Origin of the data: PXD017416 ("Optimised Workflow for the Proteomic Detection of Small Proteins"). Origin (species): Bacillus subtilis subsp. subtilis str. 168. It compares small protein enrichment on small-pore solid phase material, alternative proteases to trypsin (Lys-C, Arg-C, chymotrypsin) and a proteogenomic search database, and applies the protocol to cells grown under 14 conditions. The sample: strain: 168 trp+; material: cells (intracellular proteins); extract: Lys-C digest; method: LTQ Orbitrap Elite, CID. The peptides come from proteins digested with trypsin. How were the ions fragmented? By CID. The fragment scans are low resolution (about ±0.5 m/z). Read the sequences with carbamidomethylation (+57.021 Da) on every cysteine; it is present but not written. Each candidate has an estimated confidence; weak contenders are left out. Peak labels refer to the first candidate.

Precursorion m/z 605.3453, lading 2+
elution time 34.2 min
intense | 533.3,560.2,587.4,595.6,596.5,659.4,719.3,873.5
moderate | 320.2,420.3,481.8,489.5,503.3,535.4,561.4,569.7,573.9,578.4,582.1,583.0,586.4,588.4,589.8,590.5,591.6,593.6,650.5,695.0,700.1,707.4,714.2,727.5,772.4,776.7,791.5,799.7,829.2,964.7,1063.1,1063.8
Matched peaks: y5 (560.2); b6-H2O (533.3); y6 (659.4); y8 (873.5); b7 (650.5); y7 (772.4); y10(2+) (535.4); b11 (1063.8); y4 (503.3); y5 iso1 (561.4); b10 (964.7); b8 (707.4); b5-H2O (420.3)
Sequence: [Delta:H(2)C(2)]-GGPVTLVGQEVK - likely
Measured neutral mass: 1208.676 Da